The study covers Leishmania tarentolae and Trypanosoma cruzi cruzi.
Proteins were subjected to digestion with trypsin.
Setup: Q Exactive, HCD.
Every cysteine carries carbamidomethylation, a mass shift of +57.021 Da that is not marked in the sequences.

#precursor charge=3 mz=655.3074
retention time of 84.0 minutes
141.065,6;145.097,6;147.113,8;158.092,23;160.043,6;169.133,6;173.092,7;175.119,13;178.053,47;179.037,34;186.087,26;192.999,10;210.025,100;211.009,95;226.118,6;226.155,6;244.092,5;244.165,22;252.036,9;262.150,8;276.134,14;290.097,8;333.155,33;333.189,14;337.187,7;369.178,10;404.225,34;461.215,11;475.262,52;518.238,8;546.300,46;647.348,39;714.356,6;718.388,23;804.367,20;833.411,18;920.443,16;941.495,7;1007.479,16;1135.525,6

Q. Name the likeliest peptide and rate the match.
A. NAFQGPVDGASSDATAAAASR, 99%

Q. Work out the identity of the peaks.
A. 145.097 int(AT-CO), 158.092 a2, 173.092 int(AT), 175.119 y1, 186.087 b2, 244.092 int(DGA), 262.150 y2, 276.134 int(FQ), 290.097 int(SSD), 333.155 b3, 333.189 y3, 369.178 int(GPVD), 404.225 y4, 461.215 b4, 475.262 y5, 518.238 b5, 546.300 y6, 647.348 y7, 714.356 b7, 718.388 y8, 833.411 y9, 920.443 y10, 1007.479 y11, 1135.525 y13

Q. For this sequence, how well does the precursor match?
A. The expected m/z is 655.3083, making the error -1.4 ppm.

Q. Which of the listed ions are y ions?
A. y1, y2, y3, y4, y5, y6, y7, y8, y9, y10, y11 and y13.